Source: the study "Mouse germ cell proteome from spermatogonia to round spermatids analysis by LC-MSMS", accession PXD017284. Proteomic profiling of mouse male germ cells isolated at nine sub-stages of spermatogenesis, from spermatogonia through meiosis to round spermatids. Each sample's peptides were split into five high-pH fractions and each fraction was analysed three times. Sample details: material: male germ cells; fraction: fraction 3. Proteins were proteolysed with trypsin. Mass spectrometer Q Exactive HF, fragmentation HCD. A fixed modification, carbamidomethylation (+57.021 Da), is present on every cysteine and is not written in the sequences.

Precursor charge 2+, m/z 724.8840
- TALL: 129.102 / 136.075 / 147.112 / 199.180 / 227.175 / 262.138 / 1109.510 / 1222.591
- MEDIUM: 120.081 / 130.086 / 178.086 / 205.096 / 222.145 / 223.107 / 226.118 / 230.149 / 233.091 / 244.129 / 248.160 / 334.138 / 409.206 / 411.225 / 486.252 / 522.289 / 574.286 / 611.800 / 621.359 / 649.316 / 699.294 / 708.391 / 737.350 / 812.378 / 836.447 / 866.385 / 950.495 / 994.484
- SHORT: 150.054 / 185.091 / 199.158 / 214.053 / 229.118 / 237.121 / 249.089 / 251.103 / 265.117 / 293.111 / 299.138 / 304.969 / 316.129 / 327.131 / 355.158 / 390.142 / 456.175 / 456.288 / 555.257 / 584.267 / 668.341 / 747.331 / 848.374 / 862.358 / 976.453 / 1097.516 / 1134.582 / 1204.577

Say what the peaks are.
129.10: y1-H2O
130.09: y1-NH3
136.08: immonium Y
147.11: y1
199.18: a2
227.18: b2
229.12: int(ID)
230.15: y2-H2O
237.12: int(YT-CO)
244.13: int(DK)
248.16: y2
265.12: int(YT)
293.11: int(EY)
299.14: int(YY-CO)
327.13: int(YY)
411.23: y3
456.18: int(EYY)
486.25: int(IDKE)
555.26: y8^2
574.29: y4
584.27: int(KEYY)
611.80: y9^2
668.34: y10^2
737.35: y5
848.37: y6-H2O
866.39: y6
994.48: y7
1109.51: y8
1204.58: y9-H2O
1222.59: y9

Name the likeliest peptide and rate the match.
IIIDKEYYYTK
Confidence in the match: 99%
Could also be: none

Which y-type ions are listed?
y1, y2, y3, y4, y5, y6, y7, y8, y9 and y10.

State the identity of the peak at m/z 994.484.
Peak m/z 994.484 -> y7: the last 7 residues (KEYYYTK), charge 1+.

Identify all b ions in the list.
b2.